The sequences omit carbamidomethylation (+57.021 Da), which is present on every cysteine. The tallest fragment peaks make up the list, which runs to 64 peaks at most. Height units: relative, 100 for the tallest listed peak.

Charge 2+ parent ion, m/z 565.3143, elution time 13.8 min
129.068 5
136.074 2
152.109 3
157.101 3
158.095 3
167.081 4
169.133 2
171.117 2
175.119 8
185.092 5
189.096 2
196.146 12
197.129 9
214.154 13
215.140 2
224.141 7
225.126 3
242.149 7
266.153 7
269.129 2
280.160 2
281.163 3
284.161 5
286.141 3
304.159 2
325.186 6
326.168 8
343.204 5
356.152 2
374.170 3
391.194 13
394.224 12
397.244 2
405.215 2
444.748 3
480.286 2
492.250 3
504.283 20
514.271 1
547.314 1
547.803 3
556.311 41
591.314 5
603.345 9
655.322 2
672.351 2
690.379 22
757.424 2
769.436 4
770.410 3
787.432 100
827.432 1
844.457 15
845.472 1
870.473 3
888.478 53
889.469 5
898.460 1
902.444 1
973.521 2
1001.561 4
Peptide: QITPSVLSER [almost certain, 99%]
Formula: C48H84N14O17
Calculated monoisotopic mass: 1128.6139 Da
Precursor error: +0.1 ppm
Matched intensity: 79%
Bond coverage: 9 of 9
Neutral mass: 1128.614 Da
Residues whose order the peaks leave open: none
Peaks accounted for: 158.095 [y1-NH3]; 167.081 [int. PS-H2O]; 175.119 [y1]; 185.092 [int. PS]; 197.129 [int. IT-H2O]; 214.154 [a2]; 215.140 [int. IT]; 224.141 [b2-H2O]; 225.126 [b2-NH3]; 242.149 [b2]; 284.161 [int. PSV]; 286.141 [int. TPS]; 304.159 [y2]; 325.186 [b3-H2O]; 326.168 [b3-NH3]; 343.204 [b3]; 374.170 [y3-NH3]; 391.194 [y3]; 394.224 [y7++]; 397.244 [int. PSVL]; 444.748 [y8++]; 504.283 [y4]; 556.311 [p-H2O++]; 603.345 [y5]; 690.379 [y6]; 770.410 [y7-NH3]; 787.432 [y7]; 870.473 [y8-H2O]; 888.478 [y8]; 1001.561 [y9]

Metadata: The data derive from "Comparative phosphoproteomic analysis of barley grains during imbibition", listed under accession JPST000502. Experimental condition: organism: Hordeum vulgare; strain: Golden Promise; material: embryo; extract: phosphopeptide enrichment (HAMMOC, titania). Digest: trypsin. Acquisition was done on TripleTOF 5600.